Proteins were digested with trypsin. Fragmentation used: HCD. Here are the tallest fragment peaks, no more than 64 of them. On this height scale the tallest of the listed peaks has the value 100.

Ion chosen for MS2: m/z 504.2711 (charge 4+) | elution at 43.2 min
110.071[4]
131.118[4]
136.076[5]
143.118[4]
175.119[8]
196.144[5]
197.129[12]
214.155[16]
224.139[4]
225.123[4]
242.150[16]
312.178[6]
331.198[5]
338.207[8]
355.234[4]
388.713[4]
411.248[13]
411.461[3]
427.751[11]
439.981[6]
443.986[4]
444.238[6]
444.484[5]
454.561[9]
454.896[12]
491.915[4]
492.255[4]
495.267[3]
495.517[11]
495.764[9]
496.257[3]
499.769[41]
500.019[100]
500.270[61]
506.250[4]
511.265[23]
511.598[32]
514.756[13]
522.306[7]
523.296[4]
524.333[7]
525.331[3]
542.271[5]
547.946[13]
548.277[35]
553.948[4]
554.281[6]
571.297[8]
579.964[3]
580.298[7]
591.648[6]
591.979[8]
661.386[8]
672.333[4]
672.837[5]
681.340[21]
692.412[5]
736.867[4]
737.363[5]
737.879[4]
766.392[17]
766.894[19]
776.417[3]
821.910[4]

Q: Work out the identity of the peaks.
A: 175.119 -> y1 +R, 312.178 -> y2 +H, 411.248 -> y3 +V, 524.333 -> y4 +I, 661.386 -> y5 +H, 331.198 -> y5++, 776.417 -> y6 +N(+0.98), 388.713 -> y6++, 514.756 -> y8++ +HD, 571.297 -> y9++ +L, 681.340 -> y11++ +GY, 454.561 -> y11+++, 737.879 -> y12++ +L, 492.255 -> y12+++, 766.392 -> y13++ +G, 511.265 -> y13+++, 553.948 -> y14+++ +Q, 591.648 -> y15+++ +L, 443.986 -> y15++++, 242.150 -> b2 +QI, 355.234 -> b3 +L, 672.333 -> y11-H2O++, 821.910 -> y14-NH3++, 224.139 -> b2-H2O, 225.123 -> b2-NH3, 338.207 -> b3-NH3, 522.306 -> b5-H2O, 692.412 -> b7-H2O, 736.867 -> b13-H2O++, 737.363 -> b13-NH3++, 214.155 -> a2, 499.769 -> p-H2O++++, 500.019 -> p-NH3++++, 110.071 -> imm(H), 136.076 -> imm(Y), 444.238 -> y15++++ iso1, 444.484 -> y15++++ iso2, 454.896 -> y11+++ iso1, 500.270 -> p-NH3++++ iso1, 511.598 -> y13+++ iso1, 554.281 -> y14+++ iso1, 591.979 -> y15+++ iso1, 672.837 -> y11-H2O++ iso1, 766.894 -> y13++ iso1

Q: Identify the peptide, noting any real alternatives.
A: QILQGLGYLHDN(+0.98)HIVHR
Probability: 0.99